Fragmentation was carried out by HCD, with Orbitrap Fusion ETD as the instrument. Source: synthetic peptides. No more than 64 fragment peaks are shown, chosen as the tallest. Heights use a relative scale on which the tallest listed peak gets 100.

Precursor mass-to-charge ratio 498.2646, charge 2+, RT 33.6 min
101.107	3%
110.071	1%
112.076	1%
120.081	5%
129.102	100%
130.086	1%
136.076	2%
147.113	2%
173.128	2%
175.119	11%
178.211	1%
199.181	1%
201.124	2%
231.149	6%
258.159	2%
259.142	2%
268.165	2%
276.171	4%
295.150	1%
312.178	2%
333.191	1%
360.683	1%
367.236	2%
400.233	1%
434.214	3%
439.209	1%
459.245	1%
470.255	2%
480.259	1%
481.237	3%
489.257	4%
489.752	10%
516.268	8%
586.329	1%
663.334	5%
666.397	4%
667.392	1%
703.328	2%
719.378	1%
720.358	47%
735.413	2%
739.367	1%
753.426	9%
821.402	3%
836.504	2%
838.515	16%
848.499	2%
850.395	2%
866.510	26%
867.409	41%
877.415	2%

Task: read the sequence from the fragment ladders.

Taking the precursor at m/z 498.2646 with its charge of 2+, we get a neutral mass of 994.515 Da.

From a start of water plus a proton (19.018), the y ions read from the C-terminal end:
y1 175.119: +156.101 = R
y2 312.178: +137.059 = H
y3 459.245: +147.067 = F
y4 516.268: +57.023 = G
y5 663.334: +147.066 = F
y6 720.358: +57.024 = G
y7 867.409: +147.051 = F
From the last y ion up to MH+: 128.11 = K

Stepping through the b ions from the N-terminus, beginning from a proton (1.007):
b2 276.171: +275.164 = a gap that may be F + K (this step gives no order)
b3 333.191: +57.020 = G
b4 480.259: +147.068 = F
b? 821.402: +341.143 = a stretch that the mass alone does not identify
MH+ - H2O - last b ion: 156.11 = R

matched_peptide = KFGFGFHR; calculated_mass = 994.514 Da.

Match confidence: firm, 99%
Annotation: y6 = 720.358, y7 = 867.409, y1 = 175.119, p-NH3^2 = 489.752, y4 = 516.268, immonium F = 120.081, y5 = 663.334, b2 = 276.171, p-H2O^2 = 489.257, a1 = 101.107, y7^2 = 434.214, b7 = 821.402, y6-NH3 = 703.328, b2-H2O = 258.159, y7-NH3 = 850.395, y2 = 312.178, b2-NH3 = 259.142, y6^2 = 360.683, y3 = 459.245, immonium H = 110.071, b4 = 480.259, y2-NH3 = 295.150, b3 = 333.191